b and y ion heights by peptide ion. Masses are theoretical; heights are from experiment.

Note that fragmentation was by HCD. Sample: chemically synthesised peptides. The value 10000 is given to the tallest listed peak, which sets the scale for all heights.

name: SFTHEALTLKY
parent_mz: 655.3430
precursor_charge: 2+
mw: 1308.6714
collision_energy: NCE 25
182.081;3804 <y1>
235.108;2534 <b2>
310.176;9297 <y2>
336.155;1409 <b3>
423.260;1831 <y3>
473.214;1549 <b4>
487.769;4788 <y8 2+>
524.308;1409 <y4>
538.293;9438 <y9 2+>
564.806;4226 <b10 2+>
602.257;3381 <b5>
673.294;5068 <b6>
708.429;2394 <y6>
786.378;6621 <b7>
837.472;2817 <y7>
887.426;8027 <b8>
1000.510;10000 <b9>
1075.578;1831 <y9>
END

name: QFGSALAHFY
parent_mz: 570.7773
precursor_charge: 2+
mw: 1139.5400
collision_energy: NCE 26
182.081;1666 <y1>
276.134;3611 <b2>
329.150;4167 <y2>
333.156;833 <b3>
361.187;555 <y6 2+>
404.703;833 <y7 2+>
406.706;833 <b8 2+>
420.188;278 <b4>
433.214;1111 <y8 2+>
466.208;5835 <y3>
480.240;2222 <b9 2+>
506.748;555 <y9 2+>
537.246;10000 <y4>
650.330;8335 <y5>
721.367;6665 <y6>
808.399;1945 <y7>
812.405;555 <b8>
865.420;8613 <y8>
1012.489;1111 <y9>
END

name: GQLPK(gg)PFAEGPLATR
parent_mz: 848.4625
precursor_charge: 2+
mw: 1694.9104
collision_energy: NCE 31
175.119;300 <y1>
186.087;3799 <b2>
276.167;200 <y2>
299.171;900 <b3>
347.204;200 <y3>
396.224;100 <b4>
529.785;200 <y10 2+>
557.341;100 <y5>
614.362;1300 <y6>
638.362;500 <b5>
650.854;800 <y11 2+>
699.380;8501 <y12 2+>
743.405;500 <y7>
755.922;1700 <y13 2+>
814.442;700 <y8>
961.510;300 <y9>
1058.563;10000 <y10>
1300.701;400 <y11>
1397.754;2700 <y12>
1510.838;200 <y13>
END

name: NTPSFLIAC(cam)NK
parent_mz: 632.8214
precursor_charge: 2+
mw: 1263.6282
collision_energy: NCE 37
147.113;1600 <y1>
216.098;2700 <b2>
261.156;4900 <y2>
313.151;300 <b3>
400.183;300 <b4>
421.186;5898 <y3>
492.223;10000 <y4>
525.276;600 <y9 2+>
605.308;6201 <y5>
718.392;3899 <y6>
865.460;2800 <y7>
952.492;3899 <y8>
1049.545;3000 <y9>
END

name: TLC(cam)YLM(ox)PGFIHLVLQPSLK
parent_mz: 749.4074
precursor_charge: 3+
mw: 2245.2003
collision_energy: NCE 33
147.113;1200 <y1>
215.139;4500 <b2>
260.197;1300 <y2>
347.229;500 <y3>
375.170;2700 <b3>
444.282;8901 <y4>
517.821;1300 <y9 2+>
538.233;400 <b4>
572.340;1100 <y5>
574.364;500 <y10 2+>
647.898;200 <y11 2+>
676.408;800 <y12 2+>
685.424;2200 <y6>
724.935;10000 <y13 2+>
784.493;3201 <y7>
798.453;3101 <y14 2+>
854.995;1700 <y15 2+>
897.577;2700 <y8>
936.526;1100 <y16 2+>
1016.542;1000 <y17 2+>
1034.636;3601 <y9>
1147.720;900 <y10>
1294.788;300 <y11>
1351.810;300 <y12>
1448.862;3501 <y13>
END

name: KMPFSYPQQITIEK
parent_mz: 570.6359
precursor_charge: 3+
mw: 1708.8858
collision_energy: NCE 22
147.113;300 <y1>
260.143;600 <b2>
276.155;300 <y2>
302.189;100 <y5 2+>
366.219;200 <y6 2+>
377.683;100 <b6 2+>
389.239;300 <y3>
426.210;300 <b7 2+>
478.774;10000 <y8 2+>
504.264;300 <b4>
554.268;800 <b9 2+>
560.306;700 <y9 2+>
591.296;1801 <b5>
603.371;1899 <y5>
610.810;300 <b10 2+>
661.334;200 <b11 2+>
677.356;100 <y11 2+>
717.876;200 <b12 2+>
725.882;1600 <y12 2+>
731.430;2600 <y6>
754.359;4399 <b6>
791.403;200 <y13 2+>
851.412;200 <b7>
859.488;800 <y7>
956.541;2200 <y8>
979.471;500 <b8>
1107.529;300 <b9>
END

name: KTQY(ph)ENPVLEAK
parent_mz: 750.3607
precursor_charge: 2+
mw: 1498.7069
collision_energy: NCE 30
147.113;4099 <y1>
218.150;10000 <y2>
230.150;900 <b2>
347.193;5098 <y3>
358.208;400 <b3>
422.665;1100 <b6 2+>
460.277;6099 <y4>
471.192;2200 <b7 2+>
520.726;3000 <b8 2+>
559.345;300 <y5>
577.268;1300 <b9 2+>
635.789;1700 <y10 2+>
641.789;1100 <b10 2+>
656.398;6099 <y6>
677.308;1400 <b11 2+>
686.313;2500 <y11 2+>
730.281;1300 <b5>
770.441;2700 <y7>
844.324;8799 <b6>
899.483;1700 <y8>
941.376;300 <b7>
1040.445;6299 <b8>
1142.513;3799 <y9>
1153.529;4099 <b9>
1270.572;1200 <y10>
1282.572;3799 <b10>
1353.609;3301 <b11>
1371.619;4099 <y11>
END

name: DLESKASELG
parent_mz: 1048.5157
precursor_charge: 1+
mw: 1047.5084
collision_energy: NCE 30
229.118;5000 <b2>
358.161;5298 <b3>
445.193;4399 <b4>
573.288;2600 <b5>
604.330;2700 <y6>
644.325;10000 <b6>
691.362;3501 <y7>
731.357;3899 <b7>
820.405;800 <y8>
860.400;4900 <b8>
973.484;3401 <b9>
END

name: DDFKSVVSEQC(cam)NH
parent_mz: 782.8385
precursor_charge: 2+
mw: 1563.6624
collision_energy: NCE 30
156.077;3501 <y1>
231.061;1000 <b2>
270.120;1801 <y2>
378.130;600 <b3>
430.150;1600 <y3>
506.225;900 <b4>
558.209;1000 <y4>
593.257;2900 <b5>
594.277;3101 <y10 2+>
667.812;3301 <y11 2+>
687.252;1200 <y5>
692.325;1400 <b6>
725.325;800 <y12 2+>
774.284;9502 <y6>
791.393;1400 <b7>
873.352;6602 <y7>
972.420;3101 <y8>
1059.452;10000 <y9>
1187.547;800 <y10>
END

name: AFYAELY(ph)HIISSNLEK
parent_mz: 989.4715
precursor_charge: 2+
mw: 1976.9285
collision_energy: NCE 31
147.113;5601 <y1>
219.113;3999 <b2>
276.155;2000 <y2>
382.176;4800 <b3>
453.213;1801 <b4>
503.282;1200 <y4>
582.256;2000 <b5>
677.346;10000 <y6>
763.369;2200 <y12 2+>
790.430;6401 <y7>
798.887;6001 <y13 2+>
880.419;7100 <y14 2+>
903.515;4099 <y8>
938.370;2200 <b7>
1040.573;5298 <y9>
1075.428;3201 <b8>
1188.513;5601 <b9>
1283.603;5200 <y10>
1301.597;5200 <b10>
1596.767;1700 <y13>
END